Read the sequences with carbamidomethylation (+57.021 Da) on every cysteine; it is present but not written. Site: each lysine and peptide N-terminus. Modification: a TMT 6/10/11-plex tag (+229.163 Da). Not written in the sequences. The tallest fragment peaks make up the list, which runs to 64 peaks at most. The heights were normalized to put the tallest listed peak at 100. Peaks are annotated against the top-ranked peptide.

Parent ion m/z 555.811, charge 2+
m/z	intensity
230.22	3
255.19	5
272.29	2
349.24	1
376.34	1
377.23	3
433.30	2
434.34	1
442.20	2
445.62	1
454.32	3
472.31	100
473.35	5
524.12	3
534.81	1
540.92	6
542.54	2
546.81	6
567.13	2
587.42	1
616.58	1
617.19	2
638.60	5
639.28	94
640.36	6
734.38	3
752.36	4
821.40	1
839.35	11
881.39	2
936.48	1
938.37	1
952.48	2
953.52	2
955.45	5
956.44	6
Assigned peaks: 272.29 = y2, 472.31 = y4, 377.23 = b1, 639.28 = b3, 752.36 = b4, 839.35 = b5, 936.48 = b6, 255.19 = y2-NH3, 454.32 = y4-H2O, 821.40 = b5-H2O, 349.24 = a1, 546.81 = prec-H2O++, 473.35 = y4 iso1, 640.36 = b3 iso1
Best hit: FFDISPR (confident, 99%)
Mods: only the fixed ones; Theoretical neutral mass: 1109.6072 Da; Matched intensity: 81%; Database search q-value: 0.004; Protein match: Narbonolide/10-deoxymethynolide synthase PikA1 (PAPYR_8948, A0ABQ8U9J5); Residues: 5279-5285; Species: Paratrimastix pyriformis; Order taken from the database: F2-D3

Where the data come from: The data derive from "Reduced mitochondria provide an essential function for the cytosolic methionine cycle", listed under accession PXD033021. Sample from Paratrimastix pyriformis. Digestion: trypsin. Instrument = Orbitrap Fusion; fragmentation = CID. Expect fragment mass errors of up to 0.5 m/z.